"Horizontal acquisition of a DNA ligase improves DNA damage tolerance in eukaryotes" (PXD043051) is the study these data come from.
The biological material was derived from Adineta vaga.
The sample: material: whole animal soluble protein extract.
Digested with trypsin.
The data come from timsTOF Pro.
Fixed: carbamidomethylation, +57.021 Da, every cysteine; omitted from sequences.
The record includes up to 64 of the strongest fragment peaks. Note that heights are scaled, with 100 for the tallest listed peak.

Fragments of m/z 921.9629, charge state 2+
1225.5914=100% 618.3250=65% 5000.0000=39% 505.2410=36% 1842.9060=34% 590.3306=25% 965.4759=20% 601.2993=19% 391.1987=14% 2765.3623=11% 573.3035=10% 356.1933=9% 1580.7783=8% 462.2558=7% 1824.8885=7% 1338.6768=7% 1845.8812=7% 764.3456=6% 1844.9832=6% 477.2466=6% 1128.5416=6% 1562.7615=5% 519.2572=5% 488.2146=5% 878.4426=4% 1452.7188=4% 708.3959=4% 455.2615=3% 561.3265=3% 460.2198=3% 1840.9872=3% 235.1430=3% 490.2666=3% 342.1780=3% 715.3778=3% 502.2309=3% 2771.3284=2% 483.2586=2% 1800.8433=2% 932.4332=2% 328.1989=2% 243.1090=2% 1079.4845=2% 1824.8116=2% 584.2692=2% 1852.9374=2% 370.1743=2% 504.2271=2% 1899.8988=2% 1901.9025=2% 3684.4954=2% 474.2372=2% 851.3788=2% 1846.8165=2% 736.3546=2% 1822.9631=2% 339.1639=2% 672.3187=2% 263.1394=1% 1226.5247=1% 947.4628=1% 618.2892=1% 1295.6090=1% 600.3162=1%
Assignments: 462.2558 -> y4, 561.3265 -> y5, 708.3959 -> y6, 965.4759 -> y8, 1128.5416 -> y9, 1225.5914 -> y10, 1338.6768 -> y11, 1452.7188 -> y12, 1580.7783 -> y13, 263.1394 -> b2, 391.1987 -> b3, 505.2410 -> b4, 618.3250 -> b5, 715.3778 -> b6, 878.4426 -> b7, 947.4628 -> y8-H2O, 474.2372 -> y8-H2O²⁺, 1562.7615 -> y13-H2O, 488.2146 -> b4-NH3, 600.3162 -> b5-H2O, 601.2993 -> b5-NH3, 235.1430 -> a2, 477.2466 -> a4, 590.3306 -> a5, 1842.9060 -> precursor, 243.1090 -> internal QN, 342.1780 -> internal VQN, 356.1933 -> internal QNI, 455.2615 -> internal VQNI, 504.2271 -> internal PCFV, 764.3456 -> internal PYPCFV
Proposed peptides:
* YVQNIPYPCFVSVEK (99%)
Mods: only the fixed ones; Matched intensity: 75%; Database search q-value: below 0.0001; Neutral mass: 1841.911 Da; Order not shown by the fragments: Y1-V2, P8-C9, S12-K15